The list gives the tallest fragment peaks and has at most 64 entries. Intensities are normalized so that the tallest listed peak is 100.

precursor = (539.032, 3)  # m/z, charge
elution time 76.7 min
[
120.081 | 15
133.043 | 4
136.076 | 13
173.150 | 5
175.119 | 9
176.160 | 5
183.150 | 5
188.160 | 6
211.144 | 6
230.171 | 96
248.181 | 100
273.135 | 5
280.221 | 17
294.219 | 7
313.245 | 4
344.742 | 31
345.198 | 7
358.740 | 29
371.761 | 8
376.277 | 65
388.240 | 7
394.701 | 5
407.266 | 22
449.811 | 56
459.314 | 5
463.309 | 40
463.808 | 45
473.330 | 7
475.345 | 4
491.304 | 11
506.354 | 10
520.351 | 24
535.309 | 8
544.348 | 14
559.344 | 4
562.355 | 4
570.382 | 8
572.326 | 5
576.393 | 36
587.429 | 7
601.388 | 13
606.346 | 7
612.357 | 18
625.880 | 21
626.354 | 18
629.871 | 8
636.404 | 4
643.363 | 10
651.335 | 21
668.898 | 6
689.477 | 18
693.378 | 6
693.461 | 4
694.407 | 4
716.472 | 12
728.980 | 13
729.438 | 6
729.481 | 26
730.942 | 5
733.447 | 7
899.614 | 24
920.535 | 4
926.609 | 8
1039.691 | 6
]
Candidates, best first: {"[+229.1629]-K[+229.1629]EPLILSK[+229.1629]": 0.70, "[+229.1629]-K[+229.1629]EPLIISK[+229.1629]": 0.25}
The I/L forms fit the peaks equally well.
Precursor neutral mass: 1614.074 Da
Labelled peaks for the first candidate:
mz,ion
376.277,y1
463.309,y2
576.393,y3
689.477,y4
899.614,y6
587.429,b1
294.219,b1^2
716.472,b2
358.740,b2^2
407.266,b3^2
926.609,b4
463.808,b4^2
1039.691,b5
520.351,b5^2
230.171,intact tag

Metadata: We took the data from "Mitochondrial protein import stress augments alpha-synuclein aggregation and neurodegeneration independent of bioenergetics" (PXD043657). The sample derives from Mus musculus. The sample: material: spinal cord, Triton X-100 insoluble fraction; extract: 0.5% Triton X-100 insoluble fraction. The protease used was trypsin. Spectra from Orbitrap Fusion Lumos.